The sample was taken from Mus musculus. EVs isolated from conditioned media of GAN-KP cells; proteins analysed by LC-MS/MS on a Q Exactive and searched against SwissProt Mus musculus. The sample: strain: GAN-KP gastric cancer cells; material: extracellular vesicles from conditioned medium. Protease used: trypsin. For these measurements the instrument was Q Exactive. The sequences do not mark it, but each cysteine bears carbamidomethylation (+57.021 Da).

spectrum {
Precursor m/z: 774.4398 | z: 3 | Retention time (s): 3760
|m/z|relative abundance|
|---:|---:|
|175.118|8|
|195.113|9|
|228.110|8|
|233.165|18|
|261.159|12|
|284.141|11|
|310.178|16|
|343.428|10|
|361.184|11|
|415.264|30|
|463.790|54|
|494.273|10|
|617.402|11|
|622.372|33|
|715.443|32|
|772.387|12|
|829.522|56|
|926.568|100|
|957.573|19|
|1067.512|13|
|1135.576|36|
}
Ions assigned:
310.178  y2
829.522  y7
415.264  y7 2+
926.568  y8
463.790  y8 2+
261.159  b2
715.443  y6-NH3
233.165  a2
195.113  PP internal
284.141  PW internal
494.273  PPWI internal
617.402  PPPLLV internal
622.372  PPWIK internal
ID: LFPPWIKPADTEPPPLLVYK
Assignment confidence: low, 60%
Could also be: none in contention
Observed mass: 2320.298 Da